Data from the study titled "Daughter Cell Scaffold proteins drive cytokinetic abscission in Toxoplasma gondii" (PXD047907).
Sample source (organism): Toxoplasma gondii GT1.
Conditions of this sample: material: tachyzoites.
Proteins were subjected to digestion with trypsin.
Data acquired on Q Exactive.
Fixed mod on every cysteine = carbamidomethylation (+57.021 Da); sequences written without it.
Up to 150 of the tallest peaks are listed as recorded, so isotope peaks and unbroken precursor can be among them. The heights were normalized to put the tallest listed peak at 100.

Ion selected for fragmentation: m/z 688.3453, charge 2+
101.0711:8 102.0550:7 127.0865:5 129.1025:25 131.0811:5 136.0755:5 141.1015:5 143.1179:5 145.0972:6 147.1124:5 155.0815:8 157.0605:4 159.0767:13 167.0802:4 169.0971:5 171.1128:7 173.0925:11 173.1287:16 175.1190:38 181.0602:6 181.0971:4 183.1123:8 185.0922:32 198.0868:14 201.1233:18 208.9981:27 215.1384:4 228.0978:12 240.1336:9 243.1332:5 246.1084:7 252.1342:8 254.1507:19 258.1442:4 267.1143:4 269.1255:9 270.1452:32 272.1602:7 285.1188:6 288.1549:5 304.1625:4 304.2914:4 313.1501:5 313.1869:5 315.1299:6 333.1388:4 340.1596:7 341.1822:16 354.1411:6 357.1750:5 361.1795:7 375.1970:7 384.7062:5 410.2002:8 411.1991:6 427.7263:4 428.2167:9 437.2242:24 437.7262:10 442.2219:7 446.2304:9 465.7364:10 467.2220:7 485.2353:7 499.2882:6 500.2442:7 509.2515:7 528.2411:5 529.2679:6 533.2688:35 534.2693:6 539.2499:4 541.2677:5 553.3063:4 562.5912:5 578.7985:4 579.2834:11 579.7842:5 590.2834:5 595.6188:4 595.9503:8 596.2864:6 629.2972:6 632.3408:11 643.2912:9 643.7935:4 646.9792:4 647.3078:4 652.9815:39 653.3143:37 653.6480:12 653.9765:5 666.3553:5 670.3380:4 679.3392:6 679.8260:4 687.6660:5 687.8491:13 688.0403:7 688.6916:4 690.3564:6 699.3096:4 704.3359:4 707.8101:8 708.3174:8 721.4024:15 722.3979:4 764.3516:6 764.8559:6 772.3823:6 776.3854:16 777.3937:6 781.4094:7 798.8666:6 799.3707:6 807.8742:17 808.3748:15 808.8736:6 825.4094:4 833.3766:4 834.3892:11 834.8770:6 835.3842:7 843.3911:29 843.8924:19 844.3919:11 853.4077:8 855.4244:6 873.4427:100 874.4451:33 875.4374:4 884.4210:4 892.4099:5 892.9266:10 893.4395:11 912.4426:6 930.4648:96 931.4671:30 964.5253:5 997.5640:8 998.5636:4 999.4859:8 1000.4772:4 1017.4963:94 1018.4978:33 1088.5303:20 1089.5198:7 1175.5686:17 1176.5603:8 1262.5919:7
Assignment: LSSASGPSGVSAAER (99%)
Modifications: none
Chemical formula: C55H94N18O23
Error: +1.5 ppm
Share of listed intensity explained: 54%
From protein: PUB domain-containing protein (TGGT1_209100, S7VS99)
Protein positions: 583-597
Neutral mass: 1374.676 Da
Order not shown by the fragments: S8-G9
Fragment matches: 873.4427 is y9, 930.4648 is b11, 1017.4963 is y11, 175.1190 is y1, 533.2688 is y5, 1018.4978 is y11 13C, 874.4451 is y9 13C, 185.0922 is PS internal, 270.1452 is b3-18, 931.4671 is b11 13C, 437.2242 is y9^2+, 1088.5303 is y12, 201.1233 is b2, 1175.5686 is y13, 173.1287 is a2, 776.3854 is y8, 341.1822 is b4-18, 159.0767 is SA internal, 228.0978 is SSA-18 internal, 632.3408 is y6, 579.2834 is y13-18^2+, 437.7262 is y9^2+ 13C, 465.7364 is y10^2+, 446.2304 is b5, 240.1336 is VSA-18 internal, 428.2167 is b5-18, 183.1123 is b2-18, 155.0815 is GP internal, 999.4859 is y11-18, 485.2353 is b6-18, 509.2515 is y11^2+, 102.0550 is imm E, 246.1084 is SSA internal, 375.1970 is y3, 1262.5919 is y14, 500.2442 is y11-18^2+, 534.2693 is y5 13C, 777.3937 is y8 13C, 855.4244 is y9-18, 912.4426 is b11-18, 679.3392 is p-18^2+, 288.1549 is b3, 313.1501 is ASGP internal, 131.0811 is SA-28 internal, 579.7842 is y13-18^2+ 13C, 127.0865 is GP-28 internal, 333.1388 is SSAS internal, 258.1442 is VSA internal, 304.1625 is y2, 825.4094 is b10-18, 1000.4772 is y11-17, 167.0802 is PS-18 internal, 679.8260 is p-17^2+